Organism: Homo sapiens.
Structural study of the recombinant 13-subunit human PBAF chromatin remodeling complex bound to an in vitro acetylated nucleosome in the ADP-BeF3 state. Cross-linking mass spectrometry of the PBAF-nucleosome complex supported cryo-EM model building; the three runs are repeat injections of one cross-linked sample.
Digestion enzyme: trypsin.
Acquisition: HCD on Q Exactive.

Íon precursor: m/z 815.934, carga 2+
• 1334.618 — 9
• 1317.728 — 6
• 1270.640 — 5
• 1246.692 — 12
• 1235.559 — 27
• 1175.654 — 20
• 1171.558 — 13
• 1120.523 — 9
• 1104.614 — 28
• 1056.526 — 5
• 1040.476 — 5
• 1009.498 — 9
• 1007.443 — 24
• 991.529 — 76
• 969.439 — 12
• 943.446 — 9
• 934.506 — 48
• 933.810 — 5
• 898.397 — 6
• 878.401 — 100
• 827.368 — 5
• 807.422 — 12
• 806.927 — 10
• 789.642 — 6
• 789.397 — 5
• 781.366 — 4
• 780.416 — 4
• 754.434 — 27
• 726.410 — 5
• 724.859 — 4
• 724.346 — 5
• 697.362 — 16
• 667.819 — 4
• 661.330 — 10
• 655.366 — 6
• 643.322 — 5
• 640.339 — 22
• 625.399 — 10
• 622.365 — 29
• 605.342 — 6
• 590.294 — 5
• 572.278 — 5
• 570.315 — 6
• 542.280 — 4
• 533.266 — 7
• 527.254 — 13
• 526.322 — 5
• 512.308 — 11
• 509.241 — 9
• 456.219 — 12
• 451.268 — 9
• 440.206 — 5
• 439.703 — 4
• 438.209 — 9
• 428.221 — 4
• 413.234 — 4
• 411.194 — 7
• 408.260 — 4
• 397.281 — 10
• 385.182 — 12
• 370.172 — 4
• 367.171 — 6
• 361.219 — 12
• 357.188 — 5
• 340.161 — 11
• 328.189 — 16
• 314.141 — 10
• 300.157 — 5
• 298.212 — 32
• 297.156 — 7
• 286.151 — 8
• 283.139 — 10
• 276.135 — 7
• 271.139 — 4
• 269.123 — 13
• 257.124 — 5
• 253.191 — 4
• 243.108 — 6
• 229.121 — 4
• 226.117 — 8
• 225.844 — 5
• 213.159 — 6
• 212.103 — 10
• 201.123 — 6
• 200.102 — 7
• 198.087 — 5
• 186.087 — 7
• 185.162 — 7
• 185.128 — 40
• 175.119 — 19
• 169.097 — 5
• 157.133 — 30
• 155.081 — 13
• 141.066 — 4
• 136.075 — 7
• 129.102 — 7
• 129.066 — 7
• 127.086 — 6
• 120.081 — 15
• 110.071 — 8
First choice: GGAGAAAALGPGGTPGPPVR
Confidence: high, 99%
Lower-ranked matches: n/a
Modified residues: none | Elemental formula: C70H115N23O22 | Calculated mass: 1629.8587 Da | Protein match: SWI/SNF-related matrix-associated actin-dependent regulator of chromatin subfamily D member 1 (SMARCD1, Q96GM5) | Organism: Homo sapiens | Measured neutral mass: 1629.853 Da | Peptide ends: one end was not made by the enzyme
Peak labels: 175.119: y1 | 186.087: b3 | 200.102: int. AGA | 212.103: int. GPG | 243.108: b4 | 257.124: int. GAGA | 269.123: int. GPGG | 271.139: int. AGAA | 286.151: a5 | 314.141: b5 | 357.188: a6 | 367.171: b6-H2O | 385.182: b6 | 428.221: a7 | 438.209: b7-H2O | 451.268: y4-NH3 | 456.219: b7 | 509.241: b8-H2O | 527.254: b8 | 605.342: y6-NH3 | 622.365: y6 | 640.339: b9 | 697.362: b10 | 806.927: parent-H2O++ | 807.422: parent-NH3++ | 934.506: y10 | 991.529: y11 | 1009.498: b14 | 1104.614: y12 | 1175.654: y13 | 1246.692: y14 | 1317.728: y15